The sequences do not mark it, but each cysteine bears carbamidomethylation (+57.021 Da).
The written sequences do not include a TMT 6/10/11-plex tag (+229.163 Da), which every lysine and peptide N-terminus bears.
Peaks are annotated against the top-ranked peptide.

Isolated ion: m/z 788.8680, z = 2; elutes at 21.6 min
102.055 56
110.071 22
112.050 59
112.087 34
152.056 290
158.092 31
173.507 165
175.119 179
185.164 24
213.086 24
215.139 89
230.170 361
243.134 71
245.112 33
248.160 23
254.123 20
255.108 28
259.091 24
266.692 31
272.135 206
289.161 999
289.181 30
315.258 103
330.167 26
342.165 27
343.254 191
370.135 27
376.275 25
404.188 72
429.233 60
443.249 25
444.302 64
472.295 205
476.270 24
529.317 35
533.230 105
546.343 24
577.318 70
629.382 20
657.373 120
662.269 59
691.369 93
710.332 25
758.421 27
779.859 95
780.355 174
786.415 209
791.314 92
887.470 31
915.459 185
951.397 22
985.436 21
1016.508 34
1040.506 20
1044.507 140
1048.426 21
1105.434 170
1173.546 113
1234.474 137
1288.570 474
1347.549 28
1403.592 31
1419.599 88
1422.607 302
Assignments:
175.119 y1
289.161 y2
404.188 y3
533.230 y4
662.269 y5
791.314 y6
1105.434 y9
1234.474 y10
343.254 b1
472.295 b2
529.317 b3
657.373 b4
786.415 b5
915.459 b6
1044.507 b7
1173.546 b8
1288.570 b9
158.092 y1-NH3
272.135 y2-NH3
315.258 a1
444.302 a2
629.382 a4
758.421 a5
887.470 a6
1016.508 a7
779.859 p-H2O++
780.355 p-NH3++
259.091 int EE
102.055 immonium E
112.087 immonium R-NH3
230.170 whole tag
Peptide: LEGQEEEEDNR, 0.99
Modified residues: only the fixed ones
Molecular formula: C60[13C]4H102N17[15N]O28
Explained intensity: 72%
Bond coverage: 10 of 10
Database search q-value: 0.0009
Source protein: Chromogranin-A (CHGA, P10645)
Location: 358-368
Protein's organism: Homo sapiens
Stretches of unproven order: none

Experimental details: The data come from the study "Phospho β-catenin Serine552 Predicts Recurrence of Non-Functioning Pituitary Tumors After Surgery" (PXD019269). Biological source: Homo sapiens. Digested with trypsin. These are HCD spectra acquired on LTQ Orbitrap.